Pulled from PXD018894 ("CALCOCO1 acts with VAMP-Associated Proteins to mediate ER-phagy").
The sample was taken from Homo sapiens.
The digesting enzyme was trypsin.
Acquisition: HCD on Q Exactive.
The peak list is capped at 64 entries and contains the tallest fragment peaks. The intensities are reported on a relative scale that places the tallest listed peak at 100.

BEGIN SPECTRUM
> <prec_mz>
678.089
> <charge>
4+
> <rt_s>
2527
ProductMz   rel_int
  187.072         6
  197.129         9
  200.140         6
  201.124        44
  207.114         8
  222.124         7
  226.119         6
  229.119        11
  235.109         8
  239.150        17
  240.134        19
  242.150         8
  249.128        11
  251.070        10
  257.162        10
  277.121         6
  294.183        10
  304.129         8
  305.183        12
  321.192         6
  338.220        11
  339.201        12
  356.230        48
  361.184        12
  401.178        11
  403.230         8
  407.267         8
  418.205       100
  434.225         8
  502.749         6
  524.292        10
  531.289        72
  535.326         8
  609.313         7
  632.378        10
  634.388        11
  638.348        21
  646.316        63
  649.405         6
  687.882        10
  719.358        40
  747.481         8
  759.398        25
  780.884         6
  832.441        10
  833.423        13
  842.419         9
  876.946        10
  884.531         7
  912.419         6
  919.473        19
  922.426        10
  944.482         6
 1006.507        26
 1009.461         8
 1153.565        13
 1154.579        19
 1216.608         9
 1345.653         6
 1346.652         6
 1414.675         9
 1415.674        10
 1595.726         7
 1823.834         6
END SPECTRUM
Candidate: QKVPPVLQVLHC(+57.02)GDESM(+31.99)LDIGGER
How sure: low
Peaks accounted for: 187.072 is GE internal, 197.129 is VP internal, 201.124 is LD-28 internal, 229.119 is LD internal, 239.150 is b2-18, 240.134 is b2-17, 242.150 is LQ internal, 249.128 is M(+31.99)L-28 internal, 251.070 is SM(+31.99) internal, 257.162 is b2, 277.121 is M(+31.99)L internal, 294.183 is VPP internal, 338.220 is b3-18, 339.201 is b3-17, 356.230 is b3, 361.184 is y3, 401.178 is y4-17, 407.267 is PPVL internal, 418.205 is y4, 531.289 is y5, 535.326 is PPVLQ internal, 632.378 is b6-17, 646.316 is y6, 649.405 is b6, 759.398 is y7, 922.426 is y8, 1009.461 is y9